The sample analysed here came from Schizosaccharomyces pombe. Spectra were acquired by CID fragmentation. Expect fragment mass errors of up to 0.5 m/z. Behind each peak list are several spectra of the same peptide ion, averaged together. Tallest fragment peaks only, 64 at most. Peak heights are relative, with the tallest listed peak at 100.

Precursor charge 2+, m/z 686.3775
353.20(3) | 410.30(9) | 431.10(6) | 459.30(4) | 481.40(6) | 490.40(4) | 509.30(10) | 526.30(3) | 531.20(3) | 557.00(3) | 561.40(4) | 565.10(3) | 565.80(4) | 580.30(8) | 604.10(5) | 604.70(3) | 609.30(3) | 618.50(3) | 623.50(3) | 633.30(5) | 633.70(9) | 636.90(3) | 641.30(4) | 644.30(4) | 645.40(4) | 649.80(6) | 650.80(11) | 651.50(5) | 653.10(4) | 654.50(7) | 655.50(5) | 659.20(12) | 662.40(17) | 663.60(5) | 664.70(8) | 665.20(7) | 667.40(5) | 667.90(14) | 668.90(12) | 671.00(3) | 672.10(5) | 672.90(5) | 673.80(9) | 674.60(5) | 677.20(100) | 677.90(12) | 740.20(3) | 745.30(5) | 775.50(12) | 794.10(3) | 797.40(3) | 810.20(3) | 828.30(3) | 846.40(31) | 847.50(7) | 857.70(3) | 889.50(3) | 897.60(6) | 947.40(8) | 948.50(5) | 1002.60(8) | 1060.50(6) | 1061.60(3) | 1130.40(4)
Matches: {"QLQGVALTADEVK": "firm"}
Modifications: none; Elemental formula: C59H102N16O21; Theoretical neutral mass: 1370.7405 Da; Source protein: Phospholipid-transporting ATPase accessory subunit mug89 (mug89, Q1MTQ5); Position in protein: 172-184; Taxon: Schizosaccharomyces pombe
Peak labels: 677.20 [precursor-H2O²⁺] | 846.40 [y8] | 662.40 [y6] | 775.50 [y7] | 509.30 [b5-NH3] | 410.30 [b4-NH3] | 1002.60 [y10] | 580.30 [b6-NH3] | 847.50 [y8 iso1] | 663.60 [y6 iso1] | 561.40 [y5] | 644.30 [y6-H2O] | 490.40 [y4] | 353.20 [b3-NH3] | 526.30 [b5]